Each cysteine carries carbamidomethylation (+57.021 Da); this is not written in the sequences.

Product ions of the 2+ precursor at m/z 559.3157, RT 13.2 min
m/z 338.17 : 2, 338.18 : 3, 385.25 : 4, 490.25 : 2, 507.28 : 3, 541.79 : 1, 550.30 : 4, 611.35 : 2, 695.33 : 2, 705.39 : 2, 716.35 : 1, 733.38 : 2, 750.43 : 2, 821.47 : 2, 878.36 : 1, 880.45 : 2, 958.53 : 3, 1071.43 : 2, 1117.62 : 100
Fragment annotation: 385.25 y(3) | 490.25 b(5)-NH3 | 507.28 b(5) | 550.30 precursor-H2O++ | 611.35 y(5) | 716.35 b(7)-NH3 | 733.38 b(7) | 750.43 y(6)-NH3 | 821.47 y(7)-NH3 | 958.53 y(8)-NH3 | 1117.62 precursor
Peptide matches:
#1 AAHARPEPLR (prob. 60%)
Neutral mass: 1116.617 Da

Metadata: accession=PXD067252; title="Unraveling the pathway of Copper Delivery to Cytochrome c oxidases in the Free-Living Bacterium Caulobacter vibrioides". Organism of origin: Caulobacter vibrioides NA1000. Sample details: strain: NA1000; material: whole cells. Protein digestion was performed with trypsin. Instrument used: timsTOF Pro.